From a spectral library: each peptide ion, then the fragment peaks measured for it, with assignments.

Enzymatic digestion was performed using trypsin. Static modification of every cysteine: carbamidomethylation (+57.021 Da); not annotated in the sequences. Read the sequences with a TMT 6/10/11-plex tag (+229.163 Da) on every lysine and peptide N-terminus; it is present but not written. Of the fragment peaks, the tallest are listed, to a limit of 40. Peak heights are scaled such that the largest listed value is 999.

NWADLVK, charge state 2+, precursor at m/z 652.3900
<pre>
    716.351  999 b4
    230.170  776 tag ion
    774.485  624 y5
    643.882  604 p-NH3 2+
    588.423  567 y3
    1146.650  536
    376.273  528 y1
    136.074  441
    829.437  400 b5
    1149.669  329
    344.207  291 b1
    1145.649  258
    176.159  248
    928.508  248 b6
    601.324  235 b3
    175.153  230
    460.277  230
    344.218  216
    433.296  214
    589.435  210
    475.338  202 y2
    644.373  181
    499.354  167
    346.221  166
    661.438  166
    141.127  163
    158.154  152
    960.568  152 y6
    158.094  150
    329.174  146
    155.123  145
    349.723  140
    156.123  139
    1074.605  139
    1075.599  139
    159.091  137 imm W
    622.716  137
    316.216  135 a1
    175.119  133
    454.225  131
</pre>
Assignment confidence: high, 99%

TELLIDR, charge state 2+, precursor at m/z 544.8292
<pre>
    175.118  999 y1
    932.530  235
    158.092  215 y1-NH3
    230.168  210 tag ion
    931.527  203
    686.429  177 b4
    914.537  157 b6
    573.342  144 b3
    934.529  143
    158.055  121
    116.070  107
    930.522  99
    188.158  84
    629.397  73 y5
    112.086  68 imm R-NH3
    799.508  63 b5
    758.442  55 y6
    196.071  54
    597.325  52
    199.180  49
    658.436  49 a4
    186.151  47
    859.482  46
    176.158  45
    273.119  44 y2-NH3
    120.080  40
    522.810  40
    331.216  38 b1
    460.259  36 b2
    303.220  35 a1
    238.085  34
    259.195  33
    696.396  33
    516.312  31 y4
    569.323  30
    157.081  30
    115.088  29
    159.086  29
    618.401  27
    143.080  26
</pre>
Assignment confidence: high, 98%

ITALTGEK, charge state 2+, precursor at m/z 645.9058
<pre>
    230.169  999 tag ion
    948.553  196 y7
    188.158  173
    1133.673  148
    663.385  121 y4
    515.336  104 b3
    847.507  97 y6
    444.301  97 b2
    562.336  94 y3
    343.252  84 b1
    628.420  83 b4
    315.258  82 a1
    776.468  77 y5
    175.155  74
    1061.639  61
    624.391  56
    915.534  49 b7
    637.399  48
    159.131  46
    729.467  46 b5
    1132.675  44
    623.894  40
    933.541  32
    786.486  30 b6
    376.274  29 y1
    158.132  29
    600.425  27 a4
    636.896  27 p-H2O 2+
    637.838  26
    229.180  24
    175.118  23
    887.538  21 a7
    505.315  20 y2
    1115.655  19
    186.150  19
    173.149  18
    443.299  18
    637.335  18
    268.163  18
    791.428  15
</pre>
Assignment confidence: high, 99%